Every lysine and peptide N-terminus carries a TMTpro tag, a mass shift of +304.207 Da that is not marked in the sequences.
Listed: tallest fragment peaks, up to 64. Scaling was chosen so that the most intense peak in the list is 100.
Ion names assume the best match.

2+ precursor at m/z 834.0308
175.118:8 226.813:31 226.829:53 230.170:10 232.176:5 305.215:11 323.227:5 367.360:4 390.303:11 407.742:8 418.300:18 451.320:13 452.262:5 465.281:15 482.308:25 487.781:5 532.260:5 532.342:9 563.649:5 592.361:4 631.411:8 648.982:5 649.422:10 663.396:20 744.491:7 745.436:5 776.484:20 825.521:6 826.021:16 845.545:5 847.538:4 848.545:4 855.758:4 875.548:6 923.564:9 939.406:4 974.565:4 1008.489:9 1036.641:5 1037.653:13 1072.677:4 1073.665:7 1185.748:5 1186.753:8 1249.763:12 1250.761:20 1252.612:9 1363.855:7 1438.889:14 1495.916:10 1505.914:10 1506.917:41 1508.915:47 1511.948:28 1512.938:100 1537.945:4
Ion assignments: 175.118 -> y1+ +R; 482.308 -> y4+ +PPL; 923.564 -> y8+; 1036.641 -> y9+ +L; 1249.763 -> y11+ +NV; 418.300 -> b1+ +L; 532.342 -> b2+ +N; 631.411 -> b3+ +V; 744.491 -> b4+ +L; 845.545 -> b5+ +T; 1072.677 -> b7+ +LN; 1185.748 -> b8+ +L; 465.281 -> y4-NH3+; 390.303 -> a1+; 825.521 -> parent-NH3++; 305.215 -> intact tag
Leading candidate: LNVLTLNLPPLR (0.99)
Modified residues: only the fixed ones | Monoisotopic mass: 1666.0466 Da | Intensity explained: 21% | Order not shown by the fragments: L6-N7, P9-L11

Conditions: The proteins were cleaved with trypsin. Recorded on Orbitrap Fusion Lumos.